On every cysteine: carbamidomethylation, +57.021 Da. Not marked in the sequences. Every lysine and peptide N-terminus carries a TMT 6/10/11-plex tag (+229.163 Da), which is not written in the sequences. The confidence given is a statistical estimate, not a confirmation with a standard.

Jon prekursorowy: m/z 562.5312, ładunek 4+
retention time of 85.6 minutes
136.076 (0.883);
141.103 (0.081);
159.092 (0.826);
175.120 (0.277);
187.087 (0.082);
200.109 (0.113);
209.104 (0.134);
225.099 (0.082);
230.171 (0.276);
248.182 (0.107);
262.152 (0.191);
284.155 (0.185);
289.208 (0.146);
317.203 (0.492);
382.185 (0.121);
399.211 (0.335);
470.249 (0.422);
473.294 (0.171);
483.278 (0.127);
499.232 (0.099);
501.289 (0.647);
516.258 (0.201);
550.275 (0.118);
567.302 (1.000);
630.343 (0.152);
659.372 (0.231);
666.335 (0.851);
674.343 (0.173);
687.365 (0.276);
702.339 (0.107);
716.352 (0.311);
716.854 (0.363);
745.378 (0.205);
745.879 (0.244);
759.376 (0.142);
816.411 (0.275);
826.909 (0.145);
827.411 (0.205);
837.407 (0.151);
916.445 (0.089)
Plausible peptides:
1. SPSWEPFRDWYPAHSR - very strong, 99%
Modified residues: only the fixed ones; Elemental formula: C102[13C]4H144N27[15N]O27; Backbone bonds with an ion: 11 of 15; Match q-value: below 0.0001; Protein: Heat shock protein beta-1 (Hspb1, P14602); Position in protein: 13-28; Taxon: Mus musculus; Stretches of unproven order: P2-S3, P6-D9
Explained peaks:
175.120,y1
262.152,y2
399.211,y3
200.109,y3(2+)
470.249,y4
567.302,y5
284.155,y5(2+)
916.445,y7
716.352,y11(2+)
317.203,b1
501.289,b3
687.365,b4
816.411,b5
666.335,b9(2+)
759.376,b10(2+)
382.185,y3-NH3
550.275,y5-NH3
483.278,b3-H2O
289.208,a1
473.294,a3
659.372,a4
209.104,AH internal
225.099,HS internal
516.258,PFRD internal
702.339,PFRDW internal
136.076,Y immonium
159.092,W immonium
230.171,tag ion
716.854,y11(2+) isotope

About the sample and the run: The sample analysed here came from Mus musculus. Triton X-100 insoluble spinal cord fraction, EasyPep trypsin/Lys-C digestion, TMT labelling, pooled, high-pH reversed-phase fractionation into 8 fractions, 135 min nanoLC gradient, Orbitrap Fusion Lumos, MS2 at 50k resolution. The sample: material: spinal cord, Triton X-100 insoluble fraction; extract: 0.5% Triton X-100 insoluble fraction. Peptides were generated by digestion with trypsin. Measurements were performed with Orbitrap Fusion Lumos as the instrument.